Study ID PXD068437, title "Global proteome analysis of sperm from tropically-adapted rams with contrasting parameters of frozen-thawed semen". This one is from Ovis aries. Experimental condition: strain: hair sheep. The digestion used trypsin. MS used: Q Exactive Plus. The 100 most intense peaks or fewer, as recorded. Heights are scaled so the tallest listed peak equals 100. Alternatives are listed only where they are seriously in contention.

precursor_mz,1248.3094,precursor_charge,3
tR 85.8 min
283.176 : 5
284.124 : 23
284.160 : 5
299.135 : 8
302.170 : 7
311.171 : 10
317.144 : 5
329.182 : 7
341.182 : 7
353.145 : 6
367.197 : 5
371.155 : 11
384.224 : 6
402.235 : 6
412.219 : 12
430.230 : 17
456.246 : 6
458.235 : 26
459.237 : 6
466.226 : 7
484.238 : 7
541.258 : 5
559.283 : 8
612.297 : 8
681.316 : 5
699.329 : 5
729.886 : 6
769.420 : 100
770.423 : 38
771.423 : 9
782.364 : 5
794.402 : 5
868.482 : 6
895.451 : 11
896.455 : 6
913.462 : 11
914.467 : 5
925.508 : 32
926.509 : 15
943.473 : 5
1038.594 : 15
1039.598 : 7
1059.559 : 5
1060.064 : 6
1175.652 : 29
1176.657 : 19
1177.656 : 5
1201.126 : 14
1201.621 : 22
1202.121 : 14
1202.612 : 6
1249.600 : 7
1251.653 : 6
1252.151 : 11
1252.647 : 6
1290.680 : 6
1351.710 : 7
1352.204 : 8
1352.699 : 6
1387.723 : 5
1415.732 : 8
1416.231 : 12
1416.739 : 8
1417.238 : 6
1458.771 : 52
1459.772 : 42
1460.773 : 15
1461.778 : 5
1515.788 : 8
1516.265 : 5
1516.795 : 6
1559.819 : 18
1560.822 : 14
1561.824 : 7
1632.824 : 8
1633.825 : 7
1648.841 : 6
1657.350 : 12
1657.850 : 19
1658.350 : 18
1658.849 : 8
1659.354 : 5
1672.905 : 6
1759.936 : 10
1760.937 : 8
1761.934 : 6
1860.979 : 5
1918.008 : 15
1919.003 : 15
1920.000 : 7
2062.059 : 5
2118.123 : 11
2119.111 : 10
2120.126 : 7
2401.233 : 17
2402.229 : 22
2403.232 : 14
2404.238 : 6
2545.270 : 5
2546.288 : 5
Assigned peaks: 458.235 (y(4)), 559.283 (y(5) +T), 769.420 (y(7) +PL), 868.482 (y(8) +V), 925.508 (y(9) +G), 1038.594 (y(10) +L), 1175.652 (y(11) +H), 1290.680 (y(12) +D), 1458.771 (y(14) +PA), 729.886 (y(14)++), 1559.819 (y(15) +T), 1672.905 (y(16) +L), 1759.936 (y(17) +S), 1860.979 (y(18) +T), 1918.008 (y(19) +G), 2118.123 (y(21) +SL), 1059.559 (y(21)++), 2401.233 (y(24) +PAD), 1201.126 (y(24)++), 1251.653 (y(25)++ +T), 1351.710 (y(27)++ +SL), 1415.732 (y(29)++ +GA), 1515.788 (y(31)++ +SL), 1657.350 (y(34)++ +PAD), 329.182 (b(4)), 430.230 (b(5) +T), 913.462 (b(10)), 311.171 (b(4)-H2O), 412.219 (b(5)-H2O), 782.364 (b(9)-H2O), 895.451 (b(10)-H2O), 402.235 (a(5)), 284.124 (internal-PAD), 284.160 (internal-SLT-H2O), 302.170 (internal-SLT), 371.155 (internal-PADS), 484.238 (internal-PADSL), 541.258 (internal-PADSLG), 459.237 (y(4) M+1), 770.423 (y(7) M+1), 771.423 (y(7) M+2), 896.455 (b(10)-H2O M+1), 914.467 (b(10) M+1), 926.509 (y(9) M+1), 1039.598 (y(10) M+1), 1060.064 (y(21)++ M+1), 1176.657 (y(11) M+1), 1177.656 (y(11) M+2), 1201.621 (y(24)++ M+1), 1202.121 (y(24)++ M+2), 1252.151 (y(25)++ M+1), 1252.647 (y(25)++ M+2), 1352.204 (y(27)++ M+1), 1352.699 (y(27)++ M+2), 1416.231 (y(29)++ M+1), 1416.739 (y(29)++ M+2), 1417.238 (y(29)++ M+3), 1459.772 (y(14) M+1), 1460.773 (y(14) M+2), 1461.778 (y(14) M+3), 1560.822 (y(15) M+1), 1561.824 (y(15) M+2), 1657.850 (y(34)++ M+1), 1658.350 (y(34)++ M+2), 1658.849 (y(34)++ M+3), 1760.937 (y(17) M+1), 1761.934 (y(17) M+2), 1919.003 (y(19) M+1), 1920.000 (y(19) M+2), 2119.111 (y(21) M+1), 2120.126 (y(21) M+2), 2402.229 (y(24) M+1), 2403.232 (y(24) M+2), 2404.238 (y(24) M+3)
Plausible peptides:
1) GASLTPADSLGASLTPADSLGTSLTPADHLGVPLTPADR: secure, 98%
Intensity explained: 87% | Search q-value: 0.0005 | From protein: Uncharacterized protein (IQCN, A0AC11ESG5) | Taxon: Ovis aries | Precursor neutral mass: 3741.906 Da